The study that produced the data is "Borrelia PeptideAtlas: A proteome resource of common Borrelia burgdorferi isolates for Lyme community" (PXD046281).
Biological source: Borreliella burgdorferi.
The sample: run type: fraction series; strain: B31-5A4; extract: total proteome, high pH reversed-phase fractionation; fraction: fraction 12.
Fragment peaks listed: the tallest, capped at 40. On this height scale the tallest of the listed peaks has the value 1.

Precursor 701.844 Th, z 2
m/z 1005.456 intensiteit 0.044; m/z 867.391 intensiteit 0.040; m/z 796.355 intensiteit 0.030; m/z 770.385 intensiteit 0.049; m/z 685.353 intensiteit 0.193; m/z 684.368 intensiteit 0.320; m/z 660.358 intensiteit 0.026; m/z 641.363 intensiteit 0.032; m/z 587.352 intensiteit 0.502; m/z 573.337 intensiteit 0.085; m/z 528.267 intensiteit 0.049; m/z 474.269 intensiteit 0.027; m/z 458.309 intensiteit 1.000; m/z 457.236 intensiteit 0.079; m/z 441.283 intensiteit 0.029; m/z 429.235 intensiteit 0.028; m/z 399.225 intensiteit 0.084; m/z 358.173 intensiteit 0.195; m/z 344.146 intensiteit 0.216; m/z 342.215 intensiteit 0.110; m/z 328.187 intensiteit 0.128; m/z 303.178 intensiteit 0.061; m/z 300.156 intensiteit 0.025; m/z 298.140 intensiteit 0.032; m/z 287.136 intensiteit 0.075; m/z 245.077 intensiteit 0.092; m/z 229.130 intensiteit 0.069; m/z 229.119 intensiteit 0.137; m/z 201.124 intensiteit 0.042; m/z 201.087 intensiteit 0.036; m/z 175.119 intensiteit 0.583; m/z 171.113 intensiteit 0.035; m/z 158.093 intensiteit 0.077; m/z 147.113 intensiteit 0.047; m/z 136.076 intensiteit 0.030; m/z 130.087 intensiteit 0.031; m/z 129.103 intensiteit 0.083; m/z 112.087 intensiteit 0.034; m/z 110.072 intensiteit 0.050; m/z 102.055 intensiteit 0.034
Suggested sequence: no peptide assigned
Observed mass: 1401.673 Da